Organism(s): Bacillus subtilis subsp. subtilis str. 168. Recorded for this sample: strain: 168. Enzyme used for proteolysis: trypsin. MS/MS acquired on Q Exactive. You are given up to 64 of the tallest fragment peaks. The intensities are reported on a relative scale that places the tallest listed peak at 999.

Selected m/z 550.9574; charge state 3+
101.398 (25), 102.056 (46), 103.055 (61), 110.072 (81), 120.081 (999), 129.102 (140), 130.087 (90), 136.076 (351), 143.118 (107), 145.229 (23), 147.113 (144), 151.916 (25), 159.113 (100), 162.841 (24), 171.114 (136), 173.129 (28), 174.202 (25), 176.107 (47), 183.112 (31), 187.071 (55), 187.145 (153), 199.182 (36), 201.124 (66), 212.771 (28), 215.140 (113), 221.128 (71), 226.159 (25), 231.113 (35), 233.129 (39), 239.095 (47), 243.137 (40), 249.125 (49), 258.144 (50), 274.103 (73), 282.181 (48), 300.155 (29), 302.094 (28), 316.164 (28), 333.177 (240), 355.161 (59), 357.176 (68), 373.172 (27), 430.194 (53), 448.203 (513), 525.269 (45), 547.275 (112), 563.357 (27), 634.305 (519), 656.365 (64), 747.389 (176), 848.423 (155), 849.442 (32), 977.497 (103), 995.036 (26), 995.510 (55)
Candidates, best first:
1. IGIADSVFTISVN[Deamidated]GEK | almost certain, 99%
Molecular formula: C73H119N17O26; Calculated monoisotopic mass: 1649.8512 Da; Protein's organism: Bacillus subtilis; Stretches of unproven order: I1-G2, I3-V7, G14-E15
Matched peaks: y1 +K at 147.11 | y3 +GE at 333.18 | y4 +N[Deamidated] at 448.20 | y5 +V at 547.28 | y6 +S at 634.31 | y7 +I at 747.39 | y8 +T at 848.42 | y9 +F at 995.51 | b2 +IG at 171.11 | b7 at 656.37 | y1-H2O at 129.10 | y1-NH3 at 130.09 | y2-H2O at 258.14 | y4-H2O at 430.19 | y9-H2O at 977.50 | a2 at 143.12 | internal IS-CO at 173.13 | internal IS-H2O at 183.11 | internal AD at 187.07 | internal TI-CO at 187.15 | internal IS at 201.12 | internal TI at 215.14 | internal FT-CO at 221.13 | internal FT-H2O at 231.11 | internal FT at 249.13 | internal ADS at 274.10 | internal IAD at 300.16 | internal GIAD at 357.18 | internal ADSV at 373.17 | immonium E at 102.06 | immonium F at 120.08